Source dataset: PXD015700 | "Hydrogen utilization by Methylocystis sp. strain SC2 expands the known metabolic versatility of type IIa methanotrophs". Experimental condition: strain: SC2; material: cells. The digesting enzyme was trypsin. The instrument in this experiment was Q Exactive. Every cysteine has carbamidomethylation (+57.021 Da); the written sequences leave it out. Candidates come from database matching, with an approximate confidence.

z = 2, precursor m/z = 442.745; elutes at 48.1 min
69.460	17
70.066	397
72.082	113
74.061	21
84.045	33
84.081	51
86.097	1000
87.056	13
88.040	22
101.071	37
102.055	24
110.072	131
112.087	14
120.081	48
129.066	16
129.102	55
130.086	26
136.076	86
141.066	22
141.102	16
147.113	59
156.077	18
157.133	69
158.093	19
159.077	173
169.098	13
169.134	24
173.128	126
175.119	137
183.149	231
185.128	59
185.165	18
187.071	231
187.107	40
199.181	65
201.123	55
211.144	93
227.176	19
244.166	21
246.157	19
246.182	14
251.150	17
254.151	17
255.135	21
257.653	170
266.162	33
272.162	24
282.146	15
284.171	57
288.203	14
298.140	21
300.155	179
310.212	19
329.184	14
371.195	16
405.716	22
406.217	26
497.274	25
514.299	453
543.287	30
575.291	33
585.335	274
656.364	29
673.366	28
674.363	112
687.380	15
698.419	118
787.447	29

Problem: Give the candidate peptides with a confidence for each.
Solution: DALAPLER
P(correct): 90%

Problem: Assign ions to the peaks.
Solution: [(70.07, "P immonium"), (84.05, "E-H2O immonium"), (86.10, "L/I immonium"), (88.04, "a1"), (102.06, "E immonium"), (112.09, "R-NH3 immonium"), (141.10, "AP-CO internal"), (157.13, "AL-CO internal"), (158.09, "y1-NH3"), (159.08, "a2"), (169.10, "AP internal"), (175.12, "y1"), (183.15, "PL-CO internal"), (185.13, "AL internal"), (187.07, "b2"), (211.14, "PL internal"), (257.65, "y4++"), (272.16, "a3"), (282.15, "b3-H2O"), (300.16, "b3"), (371.20, "b4"), (497.27, "y4-NH3"), (514.30, "y4"), (585.34, "y5"), (698.42, "y6")]

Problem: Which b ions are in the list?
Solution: b2, b3 and b4.

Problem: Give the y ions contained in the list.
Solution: y1, y4, y5 and y6.